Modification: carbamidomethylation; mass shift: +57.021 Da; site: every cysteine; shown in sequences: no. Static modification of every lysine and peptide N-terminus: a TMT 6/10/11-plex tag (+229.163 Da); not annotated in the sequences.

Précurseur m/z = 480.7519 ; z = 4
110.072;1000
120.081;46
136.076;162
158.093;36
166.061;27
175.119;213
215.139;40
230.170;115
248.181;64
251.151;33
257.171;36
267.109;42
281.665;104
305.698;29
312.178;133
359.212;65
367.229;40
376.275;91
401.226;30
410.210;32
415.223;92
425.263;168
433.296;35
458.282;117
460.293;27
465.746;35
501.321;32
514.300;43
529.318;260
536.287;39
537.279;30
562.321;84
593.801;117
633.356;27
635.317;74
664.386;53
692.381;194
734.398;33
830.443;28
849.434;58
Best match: EVAYHEIDTAHLHR [very strong]
Matched intensity: 84% | Backbone bonds with an ion: 12 of 13
Labelled peaks: [(110.072, "H immonium"), (136.076, "Y immonium"), (158.093, "y1-NH3"), (175.119, "y1"), (230.170, "whole tag"), (251.151, "internal HL"), (267.109, "internal HE"), (281.665, "y4++"), (312.178, "y2"), (359.212, "b1"), (410.210, "y10+++"), (415.223, "b5++"), (425.263, "y3"), (458.282, "b2"), (501.321, "a3"), (529.318, "b3"), (536.287, "b7++"), (537.279, "y9-H2O++"), (562.321, "y4"), (593.801, "b8++"), (633.356, "y5"), (635.317, "b9-H2O++"), (664.386, "a4"), (692.381, "b4"), (849.434, "y7")]

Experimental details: The material is from Gallus gallus. The digest was prepared with trypsin. Mass spectrometer Q Exactive Plus, fragmentation HCD.